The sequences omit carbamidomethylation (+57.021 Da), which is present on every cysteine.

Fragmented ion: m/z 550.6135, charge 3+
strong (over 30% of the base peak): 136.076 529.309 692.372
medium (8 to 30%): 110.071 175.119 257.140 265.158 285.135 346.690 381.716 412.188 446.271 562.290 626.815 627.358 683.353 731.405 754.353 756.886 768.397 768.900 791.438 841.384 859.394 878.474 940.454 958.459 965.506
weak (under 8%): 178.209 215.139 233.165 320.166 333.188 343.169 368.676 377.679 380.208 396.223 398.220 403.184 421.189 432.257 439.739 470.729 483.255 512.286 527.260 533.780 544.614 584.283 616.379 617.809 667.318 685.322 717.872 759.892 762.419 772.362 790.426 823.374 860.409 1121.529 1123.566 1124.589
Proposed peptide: HFLEGTSSVYPKER, 0.99
Modifications: none
Elemental formula: C74H112N20O23
Error: -1.4 ppm
Explained intensity: 78%
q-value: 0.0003
Measured neutral mass: 1648.819 Da
Fragment assignments: 175.119 y1 | 432.257 y3 | 529.309 y4 | 265.158 y4++ | 692.372 y5 | 346.690 y5++ | 791.438 y6 | 396.223 y6++ | 878.474 y7 | 439.739 y7++ | 965.506 y8 | 483.255 y8++ | 533.780 y9++ | 1123.566 y10 | 562.290 y10++ | 626.815 y11++ | 683.353 y12++ | 756.886 y13++ | 285.135 b2 | 398.220 b3 | 527.260 b4 | 584.283 b5 | 685.322 b6 | 343.169 b6++ | 772.362 b7 | 859.394 b8 | 958.459 b9 | 1121.529 b10 | 512.286 y4-NH3 | 617.809 y11-H2O++ | 380.208 b3-H2O | 667.318 b6-H2O | 754.353 b7-H2O | 377.679 b7-H2O++ | 841.384 b8-H2O | 940.454 b9-H2O | 470.729 b9-H2O++ | 257.140 a2 | 544.614 precursor-H2O+++ | 110.071 imm(H) | 136.076 imm(Y) | 860.409 b8 13C

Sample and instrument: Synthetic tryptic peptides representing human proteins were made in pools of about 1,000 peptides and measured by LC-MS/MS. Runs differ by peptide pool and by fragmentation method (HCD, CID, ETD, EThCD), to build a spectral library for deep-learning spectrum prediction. Synthetic tryptic peptide pools, 1 h LC gradient, Orbitrap Fusion Lumos, DDA with HCD, ion trap CID, ETD fragmentation methods. For these spectra the fragmentation method was HCD. The peptides are synthetic standards.